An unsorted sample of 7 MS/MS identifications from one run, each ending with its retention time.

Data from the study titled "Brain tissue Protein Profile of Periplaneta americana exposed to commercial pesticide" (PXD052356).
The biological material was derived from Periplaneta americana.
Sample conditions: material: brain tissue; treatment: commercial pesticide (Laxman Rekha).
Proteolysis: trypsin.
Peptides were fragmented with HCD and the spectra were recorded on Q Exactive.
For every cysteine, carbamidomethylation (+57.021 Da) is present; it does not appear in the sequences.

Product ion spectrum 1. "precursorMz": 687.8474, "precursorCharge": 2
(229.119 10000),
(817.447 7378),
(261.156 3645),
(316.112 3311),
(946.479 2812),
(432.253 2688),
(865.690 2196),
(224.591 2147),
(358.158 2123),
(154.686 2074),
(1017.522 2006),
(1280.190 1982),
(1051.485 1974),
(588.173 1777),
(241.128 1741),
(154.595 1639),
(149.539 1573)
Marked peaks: b2 (229.119); y3 (261.156); DEA internal (316.112); b3 (358.158); y4 (432.253); y8 (817.447); y9 (946.479); y10 (1017.522)
First choice: LDEAESNALK[+43.0058]GGK [probable]
Recorded at 18.8 min

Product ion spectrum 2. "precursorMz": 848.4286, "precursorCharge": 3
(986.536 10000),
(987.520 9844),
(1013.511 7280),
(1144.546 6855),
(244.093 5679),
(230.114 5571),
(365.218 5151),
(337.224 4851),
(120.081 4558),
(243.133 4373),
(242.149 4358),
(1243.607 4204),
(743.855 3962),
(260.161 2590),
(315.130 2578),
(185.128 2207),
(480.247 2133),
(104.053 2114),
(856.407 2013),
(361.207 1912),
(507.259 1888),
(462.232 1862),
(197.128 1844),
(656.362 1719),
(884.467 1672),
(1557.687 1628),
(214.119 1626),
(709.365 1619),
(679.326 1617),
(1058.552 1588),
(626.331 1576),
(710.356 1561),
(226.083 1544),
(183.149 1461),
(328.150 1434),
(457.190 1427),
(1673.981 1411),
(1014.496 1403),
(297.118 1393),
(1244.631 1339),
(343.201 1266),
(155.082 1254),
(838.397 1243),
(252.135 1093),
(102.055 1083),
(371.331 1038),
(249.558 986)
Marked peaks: Imm-E (102.055); Imm-M (104.053); Imm-F (120.081); PG internal (155.082); b2 (185.128); VN internal (214.119); NE-18 internal (226.083); TQ internal (230.114); y2-18 (242.149); y2-17 (243.133); NE internal (244.093); PGP internal (252.135); y2 (260.161); NEA-18 internal (297.118); NEA internal (315.130); y3-18 (343.201); y3 (361.207); PGPI internal (365.218); b9^2 (507.259); PGPINF internal (626.331); b6 (656.362); b12^2 (679.326); b13^2 (743.855); b16^2 (856.407); b8 (884.467); y9 (986.536); b9 (1013.511); b10 (1144.546); b11 (1243.607)
First choice: LAVDKELDEMVNEAPGPINFTQL [confident]
Recorded at 46.1 min

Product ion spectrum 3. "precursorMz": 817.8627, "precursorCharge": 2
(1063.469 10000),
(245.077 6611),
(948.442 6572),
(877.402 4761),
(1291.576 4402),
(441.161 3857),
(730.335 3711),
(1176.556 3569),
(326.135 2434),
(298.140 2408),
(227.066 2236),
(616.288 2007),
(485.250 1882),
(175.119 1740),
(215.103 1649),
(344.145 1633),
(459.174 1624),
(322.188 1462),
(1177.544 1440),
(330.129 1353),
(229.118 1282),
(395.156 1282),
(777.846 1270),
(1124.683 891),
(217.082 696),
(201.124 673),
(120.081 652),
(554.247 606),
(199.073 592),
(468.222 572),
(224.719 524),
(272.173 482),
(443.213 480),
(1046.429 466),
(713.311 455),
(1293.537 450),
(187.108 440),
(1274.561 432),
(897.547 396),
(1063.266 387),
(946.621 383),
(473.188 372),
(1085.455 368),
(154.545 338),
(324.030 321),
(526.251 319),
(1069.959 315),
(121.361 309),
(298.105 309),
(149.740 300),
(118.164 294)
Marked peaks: Imm-F (120.081); y1 (175.119); DV-28 internal (187.108); DL-28 internal (201.124); DV internal (215.103); a2 (217.082); b2-18 (227.066); DL internal (229.118); b2 (245.077); y2 (322.188); b3-18 (326.135); DVD internal (330.129); b3 (344.145); b4-18 (441.161); DVDL internal (443.213); b4 (459.174); y3-17 (468.222); y3 (485.250); b5-18 (554.247); y4 (616.288); y5-17 (713.311); y5 (730.335); y6 (877.402); y7 (948.442); y8 (1063.469); y9 (1176.556); y10-17 (1274.561); y10 (1291.576)
First choice: EDVDLN[+0.9840]AFNMYFR [confident]
Recorded at 44.4 min

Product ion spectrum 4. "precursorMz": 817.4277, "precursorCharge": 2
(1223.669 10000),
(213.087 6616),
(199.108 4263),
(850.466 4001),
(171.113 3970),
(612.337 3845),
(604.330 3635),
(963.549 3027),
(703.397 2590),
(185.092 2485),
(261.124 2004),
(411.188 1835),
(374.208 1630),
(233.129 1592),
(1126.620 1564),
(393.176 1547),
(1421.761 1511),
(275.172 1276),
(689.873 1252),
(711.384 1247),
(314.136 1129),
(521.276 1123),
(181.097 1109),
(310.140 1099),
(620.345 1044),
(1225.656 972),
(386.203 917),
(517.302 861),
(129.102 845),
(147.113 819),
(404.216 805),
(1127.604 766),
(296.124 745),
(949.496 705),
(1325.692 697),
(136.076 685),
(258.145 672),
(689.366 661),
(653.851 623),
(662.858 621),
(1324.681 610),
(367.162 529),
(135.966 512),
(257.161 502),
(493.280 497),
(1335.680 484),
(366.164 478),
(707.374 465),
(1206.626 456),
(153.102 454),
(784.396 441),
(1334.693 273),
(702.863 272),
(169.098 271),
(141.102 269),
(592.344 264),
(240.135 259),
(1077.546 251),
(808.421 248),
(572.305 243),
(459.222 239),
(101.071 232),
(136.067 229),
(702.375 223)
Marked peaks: Imm-Q (101.071); y1-18 (129.102); Imm-Y (136.076); y1 (147.113); PT-28 internal (171.113); PT-18 internal (181.097); a2 (185.092); PT internal (199.108); b2 (213.087); PY-28 internal (233.129); y2-18 (257.161); y2-17 (258.145); PY internal (261.124); y2 (275.172); DPT-18 internal (296.124); b3 (310.140); DPT internal (314.136); PYL internal (374.208); y3-18 (386.203); b4-18 (393.176); y3 (404.216); b4 (411.188); PTPY internal (459.222); y4 (517.302); PYLF internal (521.276); PTPYL internal (572.305); y5 (604.330); y10^2 (612.337); PYLFV internal (620.345); y11-18^2 (653.851); y11^2 (662.858); y12-18^2 (702.375); y6 (703.397); PYLFVS internal (707.374); y12^2 (711.384); b7 (784.396); precursor-18^2 (808.421); y7 (850.466); y8 (963.549); y9 (1126.620); y10 (1223.669); y12 (1421.761)
First choice: PDPTPYLFVSLEQK [confident]
Recorded at 42.1 min

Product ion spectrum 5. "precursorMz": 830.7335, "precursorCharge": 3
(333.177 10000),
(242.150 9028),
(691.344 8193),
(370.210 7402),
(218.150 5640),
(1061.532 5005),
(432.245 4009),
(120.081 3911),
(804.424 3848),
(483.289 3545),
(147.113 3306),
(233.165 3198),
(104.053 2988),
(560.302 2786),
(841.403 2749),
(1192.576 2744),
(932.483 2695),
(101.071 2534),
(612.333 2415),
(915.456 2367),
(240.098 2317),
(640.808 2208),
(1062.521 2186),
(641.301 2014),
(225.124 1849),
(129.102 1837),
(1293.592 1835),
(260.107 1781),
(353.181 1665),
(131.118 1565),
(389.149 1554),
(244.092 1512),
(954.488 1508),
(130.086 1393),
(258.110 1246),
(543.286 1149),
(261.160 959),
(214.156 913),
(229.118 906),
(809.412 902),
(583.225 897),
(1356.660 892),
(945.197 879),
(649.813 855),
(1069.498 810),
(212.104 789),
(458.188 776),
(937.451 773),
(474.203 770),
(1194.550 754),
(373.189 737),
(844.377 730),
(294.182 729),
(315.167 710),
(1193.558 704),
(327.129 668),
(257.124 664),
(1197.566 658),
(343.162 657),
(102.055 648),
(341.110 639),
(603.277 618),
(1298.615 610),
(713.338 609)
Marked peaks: Imm-Q (101.071); Imm-E (102.055); Imm-M (104.053); y1-18 (129.102); y1-17 (130.086); y1 (147.113); a2 (214.156); y2 (218.150); b2-17 (225.124); DL internal (229.118); EQ-18 internal (240.098); b2 (242.150); EN internal (244.092); QQ internal (257.124); EQ internal (258.110); MQ internal (260.107); y3-18 (315.167); y3 (333.177); NDL internal (343.162); b3-17 (353.181); b3 (370.210); QLM internal (373.189); MEQ internal (389.149); y4 (432.245); NDLD internal (458.188); MQVN[+0.9840] internal (474.203); b4 (483.289); y5-17 (543.286); y5 (560.302); b5 (612.333); y6 (691.344); y7 (804.424); b7 (841.403); y8-17 (915.456); y8 (932.483); b8-17 (937.451); b8 (954.488); y9 (1061.532); b9 (1069.498); y10 (1192.576); b10 (1197.566); b11 (1298.615)
First choice: IQQIENDLDQTMEQLMQVN[+0.9840]AK [confident]
Recorded at 44.8 min

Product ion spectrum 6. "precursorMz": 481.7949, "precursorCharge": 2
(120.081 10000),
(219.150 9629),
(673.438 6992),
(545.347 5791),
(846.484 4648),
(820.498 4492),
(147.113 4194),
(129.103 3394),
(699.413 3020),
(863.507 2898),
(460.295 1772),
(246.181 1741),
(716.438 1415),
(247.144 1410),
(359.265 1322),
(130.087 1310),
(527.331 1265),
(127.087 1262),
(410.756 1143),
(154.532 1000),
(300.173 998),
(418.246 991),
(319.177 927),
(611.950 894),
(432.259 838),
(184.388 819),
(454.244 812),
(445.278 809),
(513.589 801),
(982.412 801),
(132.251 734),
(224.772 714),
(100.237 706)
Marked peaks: Imm-F (120.081); y1-18 (129.103); y1-17 (130.087); y1 (147.113); a2 (219.150); y2 (246.181); b2 (247.144); WL internal (300.173); FK[+43.0058] internal (319.177); y3 (359.265); b3 (418.246); y6^2 (432.259); y4-18 (527.331); y4 (545.347); y5-17 (699.413); y5 (716.438); y6-17 (846.484); y6 (863.507)
First choice: VFK[+43.0058]WLVK [probable]
Recorded at 36.5 min

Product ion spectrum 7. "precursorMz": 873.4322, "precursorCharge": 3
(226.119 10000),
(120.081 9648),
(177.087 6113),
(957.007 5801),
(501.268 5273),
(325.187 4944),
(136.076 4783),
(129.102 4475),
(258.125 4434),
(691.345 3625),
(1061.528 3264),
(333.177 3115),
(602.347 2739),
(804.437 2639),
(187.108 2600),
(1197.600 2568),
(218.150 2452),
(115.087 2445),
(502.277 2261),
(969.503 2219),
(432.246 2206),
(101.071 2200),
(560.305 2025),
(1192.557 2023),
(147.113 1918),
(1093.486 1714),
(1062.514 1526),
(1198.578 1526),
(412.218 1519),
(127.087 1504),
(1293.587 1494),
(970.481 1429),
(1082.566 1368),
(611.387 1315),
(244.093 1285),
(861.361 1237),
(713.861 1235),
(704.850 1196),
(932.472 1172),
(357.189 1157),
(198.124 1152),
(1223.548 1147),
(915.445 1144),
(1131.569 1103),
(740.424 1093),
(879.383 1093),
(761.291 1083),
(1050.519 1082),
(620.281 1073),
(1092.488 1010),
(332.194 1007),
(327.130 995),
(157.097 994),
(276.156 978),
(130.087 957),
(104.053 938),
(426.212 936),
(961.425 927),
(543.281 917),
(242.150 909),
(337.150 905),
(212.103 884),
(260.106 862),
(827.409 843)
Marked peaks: Imm-Q (101.071); Imm-M (104.053); y1-18 (129.102); y1-17 (130.087); y1 (147.113); y2 (218.150); y3 (333.177); y4 (432.246); y5-17 (543.281); y5 (560.305); b5 (611.387); y6 (691.345); b12-18^2 (704.850); b12^2 (713.861); b6 (740.424); y7 (804.437); y8-17 (915.445); y8 (932.472); b8 (969.503); y9 (1061.528); b9 (1082.566); y10 (1192.557); b10 (1197.600)
First choice: KIQQIENDLDQTMEQLMQVN[+0.9840]AK [confident]
Recorded at 42.7 min